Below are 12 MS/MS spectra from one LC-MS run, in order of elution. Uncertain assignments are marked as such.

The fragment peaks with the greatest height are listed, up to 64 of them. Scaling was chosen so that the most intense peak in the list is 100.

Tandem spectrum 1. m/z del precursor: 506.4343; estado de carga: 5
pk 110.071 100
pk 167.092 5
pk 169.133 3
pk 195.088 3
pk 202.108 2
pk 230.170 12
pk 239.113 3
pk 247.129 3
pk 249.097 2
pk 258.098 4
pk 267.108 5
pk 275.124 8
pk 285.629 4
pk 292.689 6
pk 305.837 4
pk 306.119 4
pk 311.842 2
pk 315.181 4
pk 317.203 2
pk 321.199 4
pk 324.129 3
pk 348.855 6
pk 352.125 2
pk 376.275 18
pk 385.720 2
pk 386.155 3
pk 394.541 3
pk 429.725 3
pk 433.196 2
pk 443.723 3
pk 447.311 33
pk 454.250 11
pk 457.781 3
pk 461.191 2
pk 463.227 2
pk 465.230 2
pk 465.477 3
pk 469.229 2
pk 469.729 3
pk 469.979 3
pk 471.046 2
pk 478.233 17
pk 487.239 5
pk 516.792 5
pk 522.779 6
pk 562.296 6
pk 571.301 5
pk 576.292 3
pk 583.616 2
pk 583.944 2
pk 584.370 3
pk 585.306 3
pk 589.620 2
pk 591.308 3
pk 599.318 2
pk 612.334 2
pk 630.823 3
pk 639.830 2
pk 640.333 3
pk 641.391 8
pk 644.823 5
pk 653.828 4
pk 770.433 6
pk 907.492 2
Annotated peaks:
- 110.07: Imm-H
- 167.09: GH-CO internal
- 195.09: GH internal
- 230.17: intact tag
- 239.11: HE-CO internal
- 247.13: HH-CO internal
- 249.10: HE-H2O internal
- 267.11: HE internal
- 275.12: HH internal
- 292.69: y3^2
- 306.12: HEG-H2O internal
- 315.18: b4-H3PO4^2
- 317.20: b1
- 321.20: y4^2
- 324.13: HEG internal
- 348.86: y7^3
- 376.28: y1
- 385.72: y5^2
- 394.54: y8^3
- 443.72: b6-H3PO4^2
- 447.31: y2
- 454.25: y6^2
- 461.19: HHEG internal
- 522.78: y7^2
- 584.37: y3
- 591.31: y8^2
- 641.39: y4
- 770.43: y5
- 907.49: y6
Sequence: (tmt)-SS(ph)SRPC(cam)S(ph)PVHHHEGHAK(tmt)
Assignment confidence: 0.50
Not ruled out: (tmt)-SSS(ph)RPC(cam)S(ph)PVHHHEGHAK(tmt) - 0.45; (tmt)-S(ph)SSRPC(cam)S(ph)PVHHHEGHAK(tmt) - 0.05
Protein match: Ubiquitin carboxyl-terminal hydrolase 20 (USP20, Q9Y2K6)
Protein positions: 388-404

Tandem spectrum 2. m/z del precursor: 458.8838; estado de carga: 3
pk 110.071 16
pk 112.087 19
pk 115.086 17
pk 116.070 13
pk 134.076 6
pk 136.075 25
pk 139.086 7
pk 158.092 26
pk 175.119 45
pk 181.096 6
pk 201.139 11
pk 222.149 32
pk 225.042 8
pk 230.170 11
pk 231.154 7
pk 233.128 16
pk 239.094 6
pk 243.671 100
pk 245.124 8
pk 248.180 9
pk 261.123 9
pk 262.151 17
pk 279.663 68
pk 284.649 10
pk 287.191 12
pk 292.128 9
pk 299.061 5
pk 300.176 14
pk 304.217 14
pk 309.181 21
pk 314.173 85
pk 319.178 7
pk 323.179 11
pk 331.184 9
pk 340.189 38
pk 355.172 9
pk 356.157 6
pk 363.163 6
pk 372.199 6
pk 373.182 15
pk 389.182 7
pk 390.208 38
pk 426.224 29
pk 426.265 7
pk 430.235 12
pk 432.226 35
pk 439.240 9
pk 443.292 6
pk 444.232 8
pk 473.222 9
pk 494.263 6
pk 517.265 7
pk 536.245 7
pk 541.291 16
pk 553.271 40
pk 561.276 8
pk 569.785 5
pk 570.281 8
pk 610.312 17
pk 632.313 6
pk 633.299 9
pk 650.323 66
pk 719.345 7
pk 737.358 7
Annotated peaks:
- 112.09: Imm-R-NH3
- 136.08: Imm-Y
- 158.09: y1-NH3
- 175.12: y1
- 222.15: b2^2
- 230.17: intact tag
- 233.13: PY-CO internal
- 245.12: y2-NH3
- 261.12: PY internal
- 262.15: y2
- 279.66: b3^2
- 287.19: b1
- 292.13: YQ internal
- 314.17: b4-H3PO4^2
- 363.16: b4^2
- 372.20: y3-H2O
- 373.18: y3-NH3
- 389.18: PYQ internal
- 390.21: y3
- 426.22: parent-H3PO4^3
- 426.27: b2-NH3
- 443.29: b2
- 444.23: b6-H3PO4^2
- 536.25: y4-NH3
- 541.29: b3-NH3
- 553.27: y4
- 632.31: y5-H2O
- 633.30: y5-NH3
- 650.32: y5
- 719.35: y6-H3PO4
Sequence: (tmt)-GRDS(ph)PYQSR
Assignment confidence: 0.99
Not ruled out: n/a
Cleavages seen: 8 of 8
Protein match: Serine/arginine-rich splicing factor 9 (SRSF9, Q13242)
Protein positions: 201-209

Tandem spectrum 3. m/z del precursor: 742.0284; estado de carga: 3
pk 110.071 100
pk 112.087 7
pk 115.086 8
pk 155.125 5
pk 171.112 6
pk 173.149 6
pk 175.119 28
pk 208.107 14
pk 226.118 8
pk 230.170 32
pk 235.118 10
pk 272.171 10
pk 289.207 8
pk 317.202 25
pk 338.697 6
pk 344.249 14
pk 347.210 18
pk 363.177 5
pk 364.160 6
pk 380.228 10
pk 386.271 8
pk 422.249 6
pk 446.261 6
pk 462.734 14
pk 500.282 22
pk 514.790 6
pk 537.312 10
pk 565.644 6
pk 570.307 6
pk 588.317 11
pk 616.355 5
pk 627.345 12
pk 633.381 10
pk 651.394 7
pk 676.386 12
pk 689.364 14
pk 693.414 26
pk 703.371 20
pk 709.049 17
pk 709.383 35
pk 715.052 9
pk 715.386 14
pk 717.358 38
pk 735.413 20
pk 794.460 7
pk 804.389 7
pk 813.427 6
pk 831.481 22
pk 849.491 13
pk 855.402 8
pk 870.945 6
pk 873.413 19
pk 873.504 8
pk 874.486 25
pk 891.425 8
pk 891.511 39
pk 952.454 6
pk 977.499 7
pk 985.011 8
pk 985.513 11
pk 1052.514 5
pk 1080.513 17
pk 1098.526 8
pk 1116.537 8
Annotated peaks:
- 110.07: Imm-H
- 112.09: Imm-R-NH3
- 175.12: y1
- 226.12: PQ internal
- 230.17: intact tag
- 235.12: HP internal
- 272.17: y2
- 289.21: a1
- 317.20: b1
- 338.70: y6-NH3^2
- 347.21: y6^2
- 363.18: PQH internal
- 422.25: PPAR internal
- 446.26: y8^2
- 514.79: y9^2
- 570.31: b4-H2O
- 588.32: b4
- 627.35: y11^2
- 676.39: y6-NH3
- 689.36: a5
- 693.41: y6
- 717.36: b5
- 794.46: y7
- 804.39: b6
- 873.41: b7-H3PO4
- 873.50: y8-H2O
- 874.49: y8-NH3
- 891.51: y8
- 1098.53: b9-H3PO4
Sequence: (tmt)-SPSSESS(ph)PQHPTPPARPR
Assignment confidence: 0.98
Not ruled out: n/a
Cleavages seen: 11 of 17
Protein match: Dual specificity mitogen-activated protein kinase kinase 7 (MAP2K7, O14733)
Protein positions: 55-72

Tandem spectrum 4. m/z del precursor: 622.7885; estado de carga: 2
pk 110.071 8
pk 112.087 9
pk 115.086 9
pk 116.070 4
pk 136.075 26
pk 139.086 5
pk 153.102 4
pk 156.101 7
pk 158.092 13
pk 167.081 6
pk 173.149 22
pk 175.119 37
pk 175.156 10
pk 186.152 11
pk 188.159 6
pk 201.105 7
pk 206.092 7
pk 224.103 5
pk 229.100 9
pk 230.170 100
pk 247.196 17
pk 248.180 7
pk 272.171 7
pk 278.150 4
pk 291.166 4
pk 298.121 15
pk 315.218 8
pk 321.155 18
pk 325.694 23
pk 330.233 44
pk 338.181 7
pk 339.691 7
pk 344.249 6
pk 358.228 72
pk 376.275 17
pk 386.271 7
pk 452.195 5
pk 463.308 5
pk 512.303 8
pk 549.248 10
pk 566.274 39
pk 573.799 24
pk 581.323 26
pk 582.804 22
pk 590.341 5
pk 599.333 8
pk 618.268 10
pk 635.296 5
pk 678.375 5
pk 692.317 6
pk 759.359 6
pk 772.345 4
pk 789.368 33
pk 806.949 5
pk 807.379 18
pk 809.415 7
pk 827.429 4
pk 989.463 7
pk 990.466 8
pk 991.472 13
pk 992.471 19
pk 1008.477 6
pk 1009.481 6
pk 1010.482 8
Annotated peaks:
- 112.09: Imm-R-NH3
- 136.08: Imm-Y
- 158.09: y1-NH3
- 175.12: y1
- 201.11: PM-CO internal
- 229.10: PM internal
- 230.17: intact tag
- 321.16: y2-NH3
- 330.23: a1
- 338.18: y2
- 358.23: b1
- 452.20: y3-NH3
- 512.30: b3
- 549.25: y4-NH3
- 566.27: y4
- 573.80: parent-H3PO4^2
- 581.32: b4-H3PO4
- 635.30: y5-H3PO4
- 678.38: b5-H3PO4
- 692.32: y6-H3PO4
- 789.37: y7-H3PO4
- 809.42: b6-H3PO4
Sequence: (tmt)-QPGS(ph)PMYR
Assignment confidence: 0.99
Not ruled out: n/a
Cleavages seen: 5 of 7
Protein match: Ubiquitin carboxyl-terminal hydrolase 36 (USP36, Q9P275)
Protein positions: 868-875

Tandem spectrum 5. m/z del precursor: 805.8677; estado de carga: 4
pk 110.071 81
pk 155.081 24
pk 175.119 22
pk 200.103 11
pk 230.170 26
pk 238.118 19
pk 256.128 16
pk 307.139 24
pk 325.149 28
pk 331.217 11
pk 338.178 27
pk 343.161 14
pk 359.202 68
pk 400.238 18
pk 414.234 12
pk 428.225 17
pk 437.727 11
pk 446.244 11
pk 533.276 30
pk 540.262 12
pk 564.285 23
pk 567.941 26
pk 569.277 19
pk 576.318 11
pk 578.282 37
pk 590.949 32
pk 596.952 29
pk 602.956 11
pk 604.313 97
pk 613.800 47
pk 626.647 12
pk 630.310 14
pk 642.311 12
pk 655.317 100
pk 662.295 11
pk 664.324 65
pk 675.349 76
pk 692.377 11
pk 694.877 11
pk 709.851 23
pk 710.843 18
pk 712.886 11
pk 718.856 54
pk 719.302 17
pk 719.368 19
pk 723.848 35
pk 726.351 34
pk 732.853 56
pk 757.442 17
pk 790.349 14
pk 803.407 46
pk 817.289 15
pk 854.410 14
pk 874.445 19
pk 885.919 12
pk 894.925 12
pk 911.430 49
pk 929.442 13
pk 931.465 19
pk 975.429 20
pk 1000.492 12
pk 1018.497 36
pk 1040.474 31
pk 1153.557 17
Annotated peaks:
- 110.07: Imm-H
- 155.08: PG internal
- 175.12: y1
- 200.10: AQ internal
- 230.17: intact tag
- 238.12: PGT-H2O internal
- 256.13: PGT internal
- 331.22: a1
- 343.16: PGTS internal
- 359.20: y3
- 428.23: y4-H3PO4
- 446.24: b2
- 533.28: b3
- 540.26: b15^3
- 569.28: b10-H2O^2
- 576.32: a4
- 578.28: b10^2
- 602.96: b17^3
- 604.31: b4
- 613.80: b11^2
- 655.32: b12-H2O^2
- 662.30: y6-H3PO4
- 664.32: b12^2
- 675.35: b5
- 723.85: b13-H2O^2
- 732.85: b13^2
- 790.35: y8-H3PO4
- 803.41: b6
- 817.29: y7
- 874.45: b7
- 894.93: b17-H2O^2
- 931.47: b8
- 975.43: y11-H3PO4
- 1000.49: b9-H2O
- 1018.50: b9
Sequence: (tmt)-ESSAAQAGSHATHPGTSVLEGGAAGSM(ox)S(ph)PSR
Assignment confidence: 0.98
Not ruled out: n/a
Cleavages seen: 17 of 30
Protein match: NHS-like protein 1 (NHSL1, Q5SYE7)
Protein positions: 1249-1279

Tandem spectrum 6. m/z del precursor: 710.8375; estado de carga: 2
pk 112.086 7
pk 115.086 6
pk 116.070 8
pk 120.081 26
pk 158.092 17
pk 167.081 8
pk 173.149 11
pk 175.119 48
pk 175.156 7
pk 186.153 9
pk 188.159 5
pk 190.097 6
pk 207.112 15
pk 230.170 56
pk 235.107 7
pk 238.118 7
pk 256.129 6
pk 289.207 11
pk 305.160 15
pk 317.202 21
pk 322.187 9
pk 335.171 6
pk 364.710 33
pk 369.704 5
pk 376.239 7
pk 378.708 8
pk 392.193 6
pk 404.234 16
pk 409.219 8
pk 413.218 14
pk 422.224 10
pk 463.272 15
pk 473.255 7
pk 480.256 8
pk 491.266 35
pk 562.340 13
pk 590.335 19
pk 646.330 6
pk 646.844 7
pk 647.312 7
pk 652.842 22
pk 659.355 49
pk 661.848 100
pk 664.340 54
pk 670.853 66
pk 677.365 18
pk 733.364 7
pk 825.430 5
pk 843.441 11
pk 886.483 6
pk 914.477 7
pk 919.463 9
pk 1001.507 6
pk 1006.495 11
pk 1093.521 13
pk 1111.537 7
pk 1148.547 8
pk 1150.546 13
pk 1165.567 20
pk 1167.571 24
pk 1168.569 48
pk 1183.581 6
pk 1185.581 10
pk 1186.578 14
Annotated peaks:
- 112.09: Imm-R-NH3
- 120.08: Imm-F
- 158.09: y1-NH3
- 175.12: y1
- 207.11: SF-CO internal
- 230.17: intact tag
- 235.11: SF internal
- 238.12: PSA-H2O internal
- 256.13: PSA internal
- 289.21: a1
- 305.16: y2-NH3
- 317.20: b1
- 322.19: y2
- 376.24: a2
- 392.19: y3-NH3
- 404.23: b2
- 409.22: y3
- 463.27: a3
- 473.26: b3-H2O
- 480.26: y4
- 491.27: b3
- 562.34: a4
- 590.34: b4
- 646.33: y6-H2O
- 647.31: y6-NH3
- 659.36: b5-H3PO4
- 661.85: parent-H3PO4^2
- 664.34: y6
- 733.36: y7-H3PO4
- 843.44: b7-H3PO4
- 914.48: b8-H3PO4
- 919.46: y9-H3PO4
- 1001.51: b9-H3PO4
- 1006.50: y10-H3PO4
Sequence: (tmt)-SSSVS(ph)PSASFR
Assignment confidence: 0.98
Not ruled out: n/a
Cleavages seen: 9 of 10
Protein match: Transducin-like enhancer protein 4 (TLE4, Q04727)
Protein positions: 204-214

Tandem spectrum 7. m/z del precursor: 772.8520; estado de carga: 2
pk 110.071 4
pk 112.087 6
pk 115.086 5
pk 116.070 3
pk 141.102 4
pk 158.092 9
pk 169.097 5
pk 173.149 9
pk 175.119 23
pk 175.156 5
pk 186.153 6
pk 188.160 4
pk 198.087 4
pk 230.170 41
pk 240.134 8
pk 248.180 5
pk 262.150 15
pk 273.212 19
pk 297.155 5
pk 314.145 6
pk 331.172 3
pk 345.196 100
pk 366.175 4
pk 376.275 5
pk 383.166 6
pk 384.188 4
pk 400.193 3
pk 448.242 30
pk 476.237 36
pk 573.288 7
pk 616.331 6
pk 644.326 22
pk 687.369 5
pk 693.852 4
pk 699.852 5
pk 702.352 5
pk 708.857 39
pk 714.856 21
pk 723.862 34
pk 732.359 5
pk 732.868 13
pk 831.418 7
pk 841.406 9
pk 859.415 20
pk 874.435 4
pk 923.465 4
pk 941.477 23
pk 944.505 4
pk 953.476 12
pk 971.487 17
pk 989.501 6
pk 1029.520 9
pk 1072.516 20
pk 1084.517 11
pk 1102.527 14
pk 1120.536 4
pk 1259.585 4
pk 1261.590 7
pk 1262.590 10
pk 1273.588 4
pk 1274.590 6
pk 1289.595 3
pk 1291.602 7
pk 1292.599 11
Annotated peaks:
- 112.09: Imm-R-NH3
- 141.10: PA-CO internal
- 158.09: y1-NH3
- 169.10: PA internal
- 175.12: y1
- 230.17: intact tag
- 240.13: PAA internal
- 262.15: y2
- 297.16: PAAG internal
- 331.17: y3-H3PO4
- 345.20: b1
- 384.19: PAAGS internal
- 448.24: a2
- 476.24: b2
- 573.29: b3
- 616.33: a4
- 644.33: b4
- 723.86: parent-H3PO4^2
- 732.36: y8-H3PO4
- 831.42: a7
- 841.41: b7-H2O
- 859.42: b7
- 874.44: y10-H3PO4
- 971.49: y11-H3PO4
- 1029.52: b9
- 1102.53: y12-H3PO4
Sequence: (tmt)-DMPAAGSLGSS(ph)SR
Assignment confidence: 0.80
Not ruled out: (tmt)-DMPAAGSLGS(ph)SSR - 0.10; (tmt)-DMPAAGSLGSSS(ph)R - 0.05
Protein match: Protocadherin Fat 1 (FAT1, Q14517)
Protein positions: 4467-4479

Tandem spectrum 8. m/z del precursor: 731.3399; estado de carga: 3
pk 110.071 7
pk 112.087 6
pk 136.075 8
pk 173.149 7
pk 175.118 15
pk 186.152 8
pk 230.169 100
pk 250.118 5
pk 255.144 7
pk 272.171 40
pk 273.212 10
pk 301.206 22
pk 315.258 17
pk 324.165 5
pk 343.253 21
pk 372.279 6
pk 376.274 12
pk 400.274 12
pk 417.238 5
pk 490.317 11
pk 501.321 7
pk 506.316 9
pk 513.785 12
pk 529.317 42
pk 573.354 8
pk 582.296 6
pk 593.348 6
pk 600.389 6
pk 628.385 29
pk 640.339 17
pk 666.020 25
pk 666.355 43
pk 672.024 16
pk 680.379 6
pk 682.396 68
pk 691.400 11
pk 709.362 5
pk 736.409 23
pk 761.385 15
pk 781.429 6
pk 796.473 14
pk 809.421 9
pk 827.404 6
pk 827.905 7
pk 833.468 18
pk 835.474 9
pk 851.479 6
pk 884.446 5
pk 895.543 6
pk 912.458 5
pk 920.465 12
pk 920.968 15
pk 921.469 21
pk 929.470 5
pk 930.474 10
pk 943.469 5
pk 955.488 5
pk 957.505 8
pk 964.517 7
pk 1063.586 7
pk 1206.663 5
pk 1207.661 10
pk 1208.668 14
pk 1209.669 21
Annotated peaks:
- 112.09: Imm-R-NH3
- 136.08: Imm-Y
- 230.17: intact tag
- 315.26: a1
- 343.25: b1
- 376.27: y1
- 417.24: y5-H3PO4^2
- 490.32: y2
- 506.32: b2
- 573.35: y3-H3PO4
- 582.30: b8-H3PO4^2
- 593.35: b3
- 680.38: b4
- 736.41: y4-H3PO4
- 781.43: a5
- 809.42: b5
- 833.47: y5-H3PO4
Sequence: (tmt)-LYSSEES(ph)RPYT(ph)NK(tmt)
Assignment confidence: 0.98
Not ruled out: n/a
Cleavages seen: 7 of 12
Protein match: Cyclin-dependent kinase 13 (CDK13, Q14004)
Protein positions: 861-873

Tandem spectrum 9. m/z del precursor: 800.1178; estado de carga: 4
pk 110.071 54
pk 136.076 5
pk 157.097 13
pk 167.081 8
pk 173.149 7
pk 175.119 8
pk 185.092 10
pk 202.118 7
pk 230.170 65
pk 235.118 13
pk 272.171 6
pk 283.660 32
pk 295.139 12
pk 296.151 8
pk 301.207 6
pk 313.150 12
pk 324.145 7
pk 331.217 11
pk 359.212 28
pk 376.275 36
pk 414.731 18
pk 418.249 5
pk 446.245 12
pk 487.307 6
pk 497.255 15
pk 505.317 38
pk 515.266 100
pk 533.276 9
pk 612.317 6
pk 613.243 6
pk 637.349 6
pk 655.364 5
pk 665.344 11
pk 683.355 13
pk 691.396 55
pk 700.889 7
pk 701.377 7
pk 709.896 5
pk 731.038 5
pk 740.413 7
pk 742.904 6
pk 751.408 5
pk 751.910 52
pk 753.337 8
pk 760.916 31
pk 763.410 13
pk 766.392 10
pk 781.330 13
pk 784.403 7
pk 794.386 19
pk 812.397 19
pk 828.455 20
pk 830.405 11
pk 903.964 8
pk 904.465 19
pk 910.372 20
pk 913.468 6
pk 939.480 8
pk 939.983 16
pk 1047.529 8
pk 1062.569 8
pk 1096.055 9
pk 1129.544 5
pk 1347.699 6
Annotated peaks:
- 110.07: Imm-H
- 136.08: Imm-Y
- 157.10: PS-CO internal
- 167.08: PS-H2O internal
- 185.09: PS internal
- 230.17: intact tag
- 235.12: PH internal
- 295.14: PSQ-H2O internal
- 296.15: HW-CO internal
- 313.15: PSQ internal
- 324.15: HW internal
- 331.22: a1
- 359.21: b1
- 376.28: y1
- 414.73: y4^2
- 418.25: a2
- 446.25: b2
- 487.31: y2-H2O
- 505.32: y2
- 515.27: b3-H3PO4
- 612.32: b4-H3PO4
- 613.24: b3
- 683.36: b5-H3PO4
- 691.40: y3
- 700.89: y9-H3PO4^2
- 753.34: a5
- 781.33: b5
- 812.40: b6-H3PO4
- 828.46: y4
- 903.96: y13-H3PO4^2
- 910.37: b6
- 939.48: y14-H3PO4^2
- 939.98: y14-H3PO4^2 isotope
- 1062.57: y6
Sequence: (tmt)-ESS(ph)PAEPSQAGAYDRLS(ph)PHHWEK(tmt)
Assignment confidence: 0.95
Not ruled out: n/a
Cleavages seen: 10 of 22
Protein match: Zinc finger protein 174 (ZNF174, Q15697)
Protein positions: 172-194

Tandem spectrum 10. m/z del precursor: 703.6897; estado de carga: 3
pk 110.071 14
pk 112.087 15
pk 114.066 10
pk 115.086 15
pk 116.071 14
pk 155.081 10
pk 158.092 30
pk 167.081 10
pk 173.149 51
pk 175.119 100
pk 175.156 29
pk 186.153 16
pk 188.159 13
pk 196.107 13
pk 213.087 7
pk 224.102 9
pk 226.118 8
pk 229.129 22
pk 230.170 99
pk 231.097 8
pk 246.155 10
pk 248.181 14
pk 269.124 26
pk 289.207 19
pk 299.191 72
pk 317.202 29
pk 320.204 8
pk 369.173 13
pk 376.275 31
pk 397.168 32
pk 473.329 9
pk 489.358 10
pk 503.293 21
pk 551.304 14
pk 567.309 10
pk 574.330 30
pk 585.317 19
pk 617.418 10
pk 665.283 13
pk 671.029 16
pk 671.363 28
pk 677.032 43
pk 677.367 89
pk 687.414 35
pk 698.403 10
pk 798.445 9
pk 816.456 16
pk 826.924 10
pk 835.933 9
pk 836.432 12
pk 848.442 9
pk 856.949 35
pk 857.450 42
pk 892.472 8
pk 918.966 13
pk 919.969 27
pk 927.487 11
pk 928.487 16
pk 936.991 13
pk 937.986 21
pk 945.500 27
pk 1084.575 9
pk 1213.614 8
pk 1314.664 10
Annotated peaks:
- 112.09: Imm-R-NH3
- 158.09: y1-NH3
- 175.12: y1
- 229.13: y2-NH3
- 230.17: intact tag
- 246.16: y2
- 269.12: PGN internal
- 369.17: a1
- 397.17: b1
- 503.29: y5
- 551.30: y10^2
- 567.31: b4-H3PO4
- 574.33: y6
- 665.28: b4
- 671.03: parent-H3PO4^3
- 671.36: parent-H3PO4^3 isotope
- 687.41: y7
- 798.45: y8-H2O
- 816.46: y8
- 826.92: b14-H3PO4^2
- 848.44: y16-NH3^2
- 856.95: y16^2
- 857.45: y16^2 isotope
- 927.49: y9-H2O
- 945.50: y9
- 1084.58: y10-NH3
- 1213.61: y11-NH3
- 1314.66: y12-NH3
Sequence: (tmt)-S(ph)PGNLTEREELAGSLAR
Assignment confidence: 0.99
Not ruled out: n/a
Cleavages seen: 10 of 16
Protein match: Sharpin (SHARPIN, Q9H0F6)
Protein positions: 165-181

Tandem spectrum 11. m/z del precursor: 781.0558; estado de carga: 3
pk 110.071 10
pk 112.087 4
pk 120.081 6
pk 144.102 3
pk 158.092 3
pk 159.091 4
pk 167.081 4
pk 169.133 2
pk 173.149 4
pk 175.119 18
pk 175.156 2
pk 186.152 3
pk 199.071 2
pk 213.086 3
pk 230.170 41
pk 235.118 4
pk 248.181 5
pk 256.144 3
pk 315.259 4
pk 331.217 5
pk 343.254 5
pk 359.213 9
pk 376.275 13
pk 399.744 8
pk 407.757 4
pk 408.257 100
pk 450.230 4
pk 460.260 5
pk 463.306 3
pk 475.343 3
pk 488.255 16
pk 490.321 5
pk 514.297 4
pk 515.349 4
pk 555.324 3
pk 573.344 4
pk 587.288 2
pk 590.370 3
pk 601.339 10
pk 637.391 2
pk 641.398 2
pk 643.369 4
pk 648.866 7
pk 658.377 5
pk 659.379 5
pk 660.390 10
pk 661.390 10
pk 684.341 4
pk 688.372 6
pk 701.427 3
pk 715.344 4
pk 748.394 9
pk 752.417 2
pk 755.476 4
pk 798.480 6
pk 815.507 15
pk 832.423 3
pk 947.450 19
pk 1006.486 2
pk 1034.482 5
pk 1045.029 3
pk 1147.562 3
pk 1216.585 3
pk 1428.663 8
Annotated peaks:
- 112.09: Imm-R-NH3
- 158.09: y1-NH3
- 159.09: Imm-W
- 175.12: y1
- 213.09: PD internal
- 230.17: intact tag
- 331.22: a1
- 359.21: b1
- 399.74: y4-NH3^2
- 408.26: y4^2
- 460.26: a2
- 488.26: b2
- 514.30: y6^2
- 515.35: y2-NH3
- 573.34: a3
- 601.34: b3
- 641.40: PWK(tmt) internal
- 648.87: y9-H3PO4^2
- 688.37: b4
- 701.43: y3-NH3
- 748.39: parent-H3PO4^3
- 798.48: y4-NH3
- 815.51: y4
- 832.42: b6
- 947.45: b7
- 1006.49: a8
- 1034.48: b8
- 1147.56: b9
- 1216.59: b10-H3PO4
- 1428.66: b12-H3PO4
Sequence: (tmt)-EELSSGDSLS(ph)PDPWK(tmt)R
Assignment confidence: 0.99
Not ruled out: n/a
Cleavages seen: 11 of 15
Protein match: Afadin (AFDN, P55196)
Protein positions: 1503-1518

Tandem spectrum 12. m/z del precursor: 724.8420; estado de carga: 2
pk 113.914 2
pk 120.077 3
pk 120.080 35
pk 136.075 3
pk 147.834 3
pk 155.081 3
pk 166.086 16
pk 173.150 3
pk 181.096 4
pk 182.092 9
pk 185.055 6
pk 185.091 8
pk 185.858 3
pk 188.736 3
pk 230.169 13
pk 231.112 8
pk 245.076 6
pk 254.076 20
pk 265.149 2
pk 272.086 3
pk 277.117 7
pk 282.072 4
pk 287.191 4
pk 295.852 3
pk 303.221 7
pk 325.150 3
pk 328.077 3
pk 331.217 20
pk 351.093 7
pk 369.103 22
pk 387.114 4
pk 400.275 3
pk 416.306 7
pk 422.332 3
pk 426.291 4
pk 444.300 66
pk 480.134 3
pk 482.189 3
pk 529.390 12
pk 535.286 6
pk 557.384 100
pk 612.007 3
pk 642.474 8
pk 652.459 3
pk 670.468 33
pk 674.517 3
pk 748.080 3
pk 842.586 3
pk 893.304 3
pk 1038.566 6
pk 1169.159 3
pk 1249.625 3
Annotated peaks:
- 120.08: Imm-F
- 166.09: y1
- 230.17: intact tag
- 245.08: DE internal
- 277.12: y2-H2O
- 303.22: a1
- 331.22: b1
- 416.31: a2
- 426.29: b2-H2O
- 444.30: b2
- 529.39: a3
- 557.38: b3
- 642.47: a4
- 652.46: b4-H2O
- 670.47: b4
Sequence: (tmt)-TLLLSS(ph)DDEF
Assignment confidence: 0.60
Not ruled out: (tmt)-TLLLS(ph)SDDEF - 0.35
Protein match: Transmembrane protein 184B (TMEM184B, Q9Y519)
Protein positions: 398-407

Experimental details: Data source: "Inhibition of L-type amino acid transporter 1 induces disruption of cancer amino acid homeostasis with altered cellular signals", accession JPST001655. The sample was obtained from Homo sapiens. Phosphoproteomics of three human biliary tract cancer cell lines treated briefly with the LAT1 inhibitor JPH203 versus untreated controls. Cells were treated for 15 or 30 minutes to find immediate phosphorylation signaling changes. Sample conditions: material: biliary tract cancer cells; strain: KKU-100; time: 15 min; extract: Fe(III)-IMAC phosphopeptide enrichment. Protease: trypsin. Measurements were performed with Q Exactive as the instrument.